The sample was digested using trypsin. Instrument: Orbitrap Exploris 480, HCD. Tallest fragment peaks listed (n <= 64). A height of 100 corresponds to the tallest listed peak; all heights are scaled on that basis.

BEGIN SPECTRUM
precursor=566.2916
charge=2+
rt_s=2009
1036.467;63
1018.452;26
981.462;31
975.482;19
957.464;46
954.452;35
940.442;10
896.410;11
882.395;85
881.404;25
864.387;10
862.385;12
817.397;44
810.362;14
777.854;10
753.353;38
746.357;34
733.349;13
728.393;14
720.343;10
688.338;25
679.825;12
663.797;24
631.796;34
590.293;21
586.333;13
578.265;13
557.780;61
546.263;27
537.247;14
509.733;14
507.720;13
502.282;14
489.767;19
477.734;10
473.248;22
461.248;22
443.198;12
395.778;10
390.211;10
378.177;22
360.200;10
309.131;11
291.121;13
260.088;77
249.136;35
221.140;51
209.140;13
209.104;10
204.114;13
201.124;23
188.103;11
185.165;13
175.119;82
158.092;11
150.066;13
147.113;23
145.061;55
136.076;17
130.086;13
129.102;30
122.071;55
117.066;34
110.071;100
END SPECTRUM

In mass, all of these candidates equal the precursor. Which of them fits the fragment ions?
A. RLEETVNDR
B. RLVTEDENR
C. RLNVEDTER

Option A: RLEETVNDR. Matched b and y ion counts: 6 for A, 4 for B and 4 for C.

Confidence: 99%
Matched peaks: 175.119 -> y(1), 733.349 -> y(6), 862.385 -> y(7), 975.482 -> y(8), 728.393 -> b(6), 957.464 -> b(8), 158.092 -> y(1)-NH3, 940.442 -> b(8)-NH3, 557.780 -> parent-NH3(2+)